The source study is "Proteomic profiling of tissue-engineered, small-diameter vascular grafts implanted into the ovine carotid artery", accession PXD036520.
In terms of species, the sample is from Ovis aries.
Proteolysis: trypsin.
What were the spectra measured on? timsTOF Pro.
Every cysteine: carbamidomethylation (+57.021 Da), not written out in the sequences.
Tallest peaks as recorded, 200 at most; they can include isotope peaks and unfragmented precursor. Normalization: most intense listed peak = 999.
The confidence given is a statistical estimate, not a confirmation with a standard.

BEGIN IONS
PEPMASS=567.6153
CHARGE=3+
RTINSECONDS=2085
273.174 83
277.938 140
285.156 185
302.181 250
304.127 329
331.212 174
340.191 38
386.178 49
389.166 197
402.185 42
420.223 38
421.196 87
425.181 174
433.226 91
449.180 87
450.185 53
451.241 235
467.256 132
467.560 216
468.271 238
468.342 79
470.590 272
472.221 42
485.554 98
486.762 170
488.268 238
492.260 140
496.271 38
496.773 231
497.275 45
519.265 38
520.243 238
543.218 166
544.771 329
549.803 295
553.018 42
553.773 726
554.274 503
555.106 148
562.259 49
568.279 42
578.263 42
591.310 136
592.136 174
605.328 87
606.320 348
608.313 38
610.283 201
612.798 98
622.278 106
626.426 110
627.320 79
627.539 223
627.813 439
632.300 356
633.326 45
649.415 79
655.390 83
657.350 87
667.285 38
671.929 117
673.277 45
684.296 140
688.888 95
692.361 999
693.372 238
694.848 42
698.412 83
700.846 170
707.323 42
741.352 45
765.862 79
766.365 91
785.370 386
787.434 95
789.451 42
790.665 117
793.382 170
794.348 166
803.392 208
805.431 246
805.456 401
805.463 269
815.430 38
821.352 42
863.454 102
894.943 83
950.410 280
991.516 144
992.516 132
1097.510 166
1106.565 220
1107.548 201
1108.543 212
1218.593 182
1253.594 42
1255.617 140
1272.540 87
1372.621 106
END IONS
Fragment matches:
- 331.212: y(3)
- 468.271: y(4)
- 605.328: y(5)
- 692.361: y(6)
- 805.431: y(7)
- 991.516: y(8)
- 496.271: y(8)++
- 1106.565: y(9)
- 553.773: y(9)++
- 1253.594: y(10)
- 627.320: y(10)++
- 765.862: y(12)++
- 285.156: b(3)
- 451.241: y(4)-NH3
- 787.434: y(7)-H2O
- 544.771: y(9)-H2O++
- 578.263: b(5)-NH3
- 425.181: NYF internal
- 449.180: FDW internal
- 450.185: FDW internal isotope
- 554.274: y(9)++ isotope
- 766.365: y(12)++ isotope
- 992.516: y(8) isotope
Ranking:
* VANYFDWISHHVGR, 0.99
Mods: none; Elemental formula: C79H109N23O20; Theoretical neutral mass: 1699.8219 Da; Precursor error: +1.3 ppm; Explained intensity: 31%; Bonds covered: 10 of 13; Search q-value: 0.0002; Observed mass: 1699.824 Da; Order not shown by the fragments: V1-A2, V12-R14